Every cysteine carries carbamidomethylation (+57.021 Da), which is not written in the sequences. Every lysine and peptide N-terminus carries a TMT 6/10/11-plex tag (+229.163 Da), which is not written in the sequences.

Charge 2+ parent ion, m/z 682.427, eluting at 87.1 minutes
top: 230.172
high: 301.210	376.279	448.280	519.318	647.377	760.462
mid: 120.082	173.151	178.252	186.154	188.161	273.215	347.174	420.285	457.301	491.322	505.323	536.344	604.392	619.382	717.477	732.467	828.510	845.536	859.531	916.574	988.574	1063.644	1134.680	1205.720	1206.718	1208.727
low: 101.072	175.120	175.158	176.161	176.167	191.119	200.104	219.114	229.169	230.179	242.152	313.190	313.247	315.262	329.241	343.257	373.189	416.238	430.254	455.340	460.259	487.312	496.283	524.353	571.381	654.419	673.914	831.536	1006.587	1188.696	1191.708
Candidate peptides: {"AFAQIVEK": "confident"}
PTMs: only the fixed ones
Molecular formula: C58[13C]8H108N12[15N]2O16
Calculated mass: 1362.8277 Da
Matched intensity: 78%
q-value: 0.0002
Residues the ladder does not order: none
Peak labels:
Q immonium: 101.07
F immonium: 120.08
int(FA-CO): 191.12
int(AQ): 200.10
int(FA): 219.11
tag ion: 230.17
int(QI): 242.15
a1: 273.22
b1: 301.21
int(AQI): 313.19
int(FAQ): 347.17
y1: 376.28
a2: 420.29
b2: 448.28
int(FAQI): 460.26
y2-H2O: 487.31
a3: 491.32
y2: 505.32
b3: 519.32
y3: 604.39
a4: 619.38
b4: 647.38
precursor-NH3++: 673.91
y4: 717.48
a5: 732.47
b5: 760.46
y5-NH3: 828.51
a6: 831.54
y5: 845.54
b6: 859.53
y6: 916.57
b7: 988.57
y7: 1063.64

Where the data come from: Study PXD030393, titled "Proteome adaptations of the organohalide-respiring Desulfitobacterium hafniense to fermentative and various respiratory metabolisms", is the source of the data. The sample under study is from Desulfitobacterium hafniense DCB-2. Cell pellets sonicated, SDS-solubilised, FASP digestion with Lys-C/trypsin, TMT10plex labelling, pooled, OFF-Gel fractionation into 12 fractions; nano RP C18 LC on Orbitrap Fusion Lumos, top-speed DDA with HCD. The sample: strain: DCB-2; material: cells; extract: OFF-Gel peptide fraction; fraction: 07. Digestion enzyme: trypsin. MS instrument: Orbitrap Fusion Lumos | fragmentation: HCD.